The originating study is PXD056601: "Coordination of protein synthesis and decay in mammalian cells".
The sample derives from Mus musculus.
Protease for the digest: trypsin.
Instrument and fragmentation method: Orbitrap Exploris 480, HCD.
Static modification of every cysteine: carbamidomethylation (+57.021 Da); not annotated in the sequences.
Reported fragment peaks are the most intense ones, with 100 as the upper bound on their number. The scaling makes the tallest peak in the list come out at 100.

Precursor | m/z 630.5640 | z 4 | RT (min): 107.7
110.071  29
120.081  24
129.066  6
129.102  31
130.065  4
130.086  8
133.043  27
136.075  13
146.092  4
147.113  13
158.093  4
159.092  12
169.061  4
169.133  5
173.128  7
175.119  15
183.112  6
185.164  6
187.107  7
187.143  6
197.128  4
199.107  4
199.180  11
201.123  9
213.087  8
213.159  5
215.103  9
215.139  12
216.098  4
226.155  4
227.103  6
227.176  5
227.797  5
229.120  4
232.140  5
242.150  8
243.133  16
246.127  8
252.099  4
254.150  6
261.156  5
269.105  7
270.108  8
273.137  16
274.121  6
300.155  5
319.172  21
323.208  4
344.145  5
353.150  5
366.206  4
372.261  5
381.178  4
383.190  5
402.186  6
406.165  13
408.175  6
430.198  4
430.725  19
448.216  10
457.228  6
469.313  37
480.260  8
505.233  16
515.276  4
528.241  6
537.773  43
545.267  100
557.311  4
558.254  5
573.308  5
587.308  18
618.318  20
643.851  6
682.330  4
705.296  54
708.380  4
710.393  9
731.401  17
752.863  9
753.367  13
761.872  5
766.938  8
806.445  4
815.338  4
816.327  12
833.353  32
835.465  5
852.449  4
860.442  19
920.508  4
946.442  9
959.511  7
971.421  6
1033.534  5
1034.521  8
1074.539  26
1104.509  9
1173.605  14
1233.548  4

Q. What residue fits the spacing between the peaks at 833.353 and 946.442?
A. The spacing of 113.089 matches leucine or isoleucine (L/I), whose residue mass is 113.084.

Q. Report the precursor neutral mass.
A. The m/z less the proton mass (1.00728), all multiplied by 4, is 2518.227 Da.

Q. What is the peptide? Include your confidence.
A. MHHVLLEVDVLEGTLQCPESGR
Conf.: very high, 99%
Lower-ranked matches: -

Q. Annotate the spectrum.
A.
175.119 y1+
232.140 y2+
319.172 y3+
448.216 y4+
545.267 y5+
273.137 y5++
705.296 y6+
353.150 y6++
833.353 y7+
946.442 y8+
1104.509 y10+
1233.548 y11+
269.105 b2+
406.165 b3+
505.233 b4+
618.318 b5+
731.401 b6+
366.206 b6++
860.442 b7+
430.725 b7++
959.511 b8+
480.260 b8++
1074.539 b9+
537.773 b9++
1173.605 b10+
587.308 b10++
643.851 b11++
158.093 y1-NH3+
216.098 y4-NH3++
528.241 y5-NH3+
344.145 y6-H2O++
815.338 y7-H2O+
816.327 y7-NH3+
408.175 y7-H2O++
185.164 internal-VL-CO
187.107 internal-VD-CO
187.143 internal-TL-CO
197.128 internal-TL-H2O
199.107 internal-PE-CO
199.180 internal-LL-CO
201.123 internal-EV-CO
213.159 internal-VL
215.103 internal-VD
215.139 internal-TL
227.103 internal-PE
227.176 internal-LL
229.120 internal-EV
242.150 internal-LQ
243.133 internal-LE
300.155 internal-LEG
457.228 internal-LEVD
110.071 imm. H
133.043 imm. C(cam)

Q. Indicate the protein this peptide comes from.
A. Multifunctional methyltransferase subunit TRM112-like protein (Trmt112, Q9DCG9), residues 84 to 105.

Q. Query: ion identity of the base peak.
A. The peak at m/z 545.267 comes from y5+, that is, the last 5 residues (PESGR), charge 1+.